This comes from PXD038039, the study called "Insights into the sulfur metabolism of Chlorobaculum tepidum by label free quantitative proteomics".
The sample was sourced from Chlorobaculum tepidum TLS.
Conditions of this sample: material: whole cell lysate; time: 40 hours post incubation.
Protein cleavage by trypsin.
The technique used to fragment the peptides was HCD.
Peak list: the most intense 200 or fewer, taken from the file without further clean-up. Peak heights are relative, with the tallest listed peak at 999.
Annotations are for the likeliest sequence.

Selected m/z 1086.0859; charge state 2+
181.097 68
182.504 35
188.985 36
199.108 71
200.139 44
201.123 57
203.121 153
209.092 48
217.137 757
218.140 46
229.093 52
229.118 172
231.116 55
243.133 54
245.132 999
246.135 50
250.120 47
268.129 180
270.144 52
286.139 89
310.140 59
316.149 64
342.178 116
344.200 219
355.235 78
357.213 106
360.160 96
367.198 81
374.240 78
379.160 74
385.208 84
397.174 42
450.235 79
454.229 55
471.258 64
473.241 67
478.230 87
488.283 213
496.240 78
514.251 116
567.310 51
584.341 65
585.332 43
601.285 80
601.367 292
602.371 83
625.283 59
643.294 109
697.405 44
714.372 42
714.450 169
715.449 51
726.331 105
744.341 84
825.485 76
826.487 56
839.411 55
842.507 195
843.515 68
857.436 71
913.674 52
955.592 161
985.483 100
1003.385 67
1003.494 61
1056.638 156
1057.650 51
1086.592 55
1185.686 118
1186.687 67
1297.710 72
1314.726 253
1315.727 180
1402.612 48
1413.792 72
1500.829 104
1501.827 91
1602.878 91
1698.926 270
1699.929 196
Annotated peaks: {"374.240": "y3", "488.283": "y4", "601.367": "y5", "714.450": "y6", "842.507": "y7", "955.592": "y8", "1056.638": "y9", "1185.686": "y10", "1314.726": "y11", "1413.792": "y12", "1500.829": "y13", "1698.926": "y15", "245.132": "b2", "344.200": "b3", "473.241": "b4", "857.436": "b8", "357.213": "y3-NH3", "471.258": "y4-NH3", "584.341": "y5-NH3", "825.485": "y7-NH3", "1297.710": "y11-NH3", "217.137": "a2", "181.097": "PT-H2O internal", "199.108": "PT internal", "201.123": "VE-CO internal", "203.121": "MV-CO internal", "229.093": "NN internal", "229.118": "VE internal", "231.116": "MV internal", "268.129": "PTS-H2O internal", "286.139": "PTS internal", "316.149": "SVE internal", "342.178": "LNN internal", "355.235": "IQI internal", "360.160": "MVE internal", "385.208": "PTSV internal", "514.251": "PTSVE internal", "643.294": "PTSVEE internal", "218.140": "a2 isotope", "246.135": "b2 isotope", "602.371": "y5 isotope", "715.449": "y6 isotope", "826.487": "y7-NH3 isotope", "843.515": "y7 isotope", "1057.650": "y9 isotope", "1186.687": "y10 isotope", "1315.727": "y11 isotope", "1501.827": "y13 isotope", "1699.929": "y15 isotope"}
Rank 1: IMVEPTSVEETIQILNNIK
Confidence: secure
Modified residues: none
Formula: C95H163N23O32S
Calculated monoisotopic mass: 2170.1555 Da
Share of listed intensity explained: 79%
Backbone bonds with an ion: 14 of 18
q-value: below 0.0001
Species: Chlorobaculum tepidum
Residues whose order the peaks leave open: I1-M2, P5-T6, N17-K19